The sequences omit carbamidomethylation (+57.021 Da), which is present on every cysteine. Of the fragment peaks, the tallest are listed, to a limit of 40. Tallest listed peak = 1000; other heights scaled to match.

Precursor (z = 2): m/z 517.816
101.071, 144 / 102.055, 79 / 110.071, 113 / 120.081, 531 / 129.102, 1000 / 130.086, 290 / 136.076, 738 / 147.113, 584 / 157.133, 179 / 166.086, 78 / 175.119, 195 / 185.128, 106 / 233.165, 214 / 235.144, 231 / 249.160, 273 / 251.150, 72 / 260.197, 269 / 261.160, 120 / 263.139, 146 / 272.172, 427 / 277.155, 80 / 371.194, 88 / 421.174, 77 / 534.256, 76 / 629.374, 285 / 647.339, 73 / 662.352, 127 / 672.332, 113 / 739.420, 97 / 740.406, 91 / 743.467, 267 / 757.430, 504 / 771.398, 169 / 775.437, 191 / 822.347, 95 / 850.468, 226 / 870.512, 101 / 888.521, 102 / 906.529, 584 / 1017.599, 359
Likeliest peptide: KYEQLLLK 0.99
Molecular formula: C49H83N11O13
Theoretical neutral mass: 1033.6172 Da
Matched intensity: 55%
Cleavages seen: 5 of 7
Neutral mass: 1033.617 Da
Matched peaks:
immonium Q: 101.071
immonium E: 102.055
y1-H2O: 129.102
y1-NH3: 130.086
immonium Y: 136.076
y1: 147.113
y2: 260.197
int(EQL): 371.194
int(YEQ): 421.174
int(YEQL): 534.256
b5: 662.352
y6: 743.467
b6-H2O: 757.430
b6: 775.437
b7-H2O: 870.512
b7: 888.521
y7: 906.529

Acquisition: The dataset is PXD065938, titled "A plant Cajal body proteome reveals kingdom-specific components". organism=Nicotiana benthamiana. The sample: material: leaf nuclear fractions and isolated Cajal bodies; extract: fluorescence-activated sorted nuclei and particles, crosslink reversed; method: label-free, Orbitrap Exploris 480, top20 HCD; pooled peak list. Proteins were subjected to digestion with trypsin. Where isotope peaks gave a fragment's charge, it was converted to its singly charged m/z.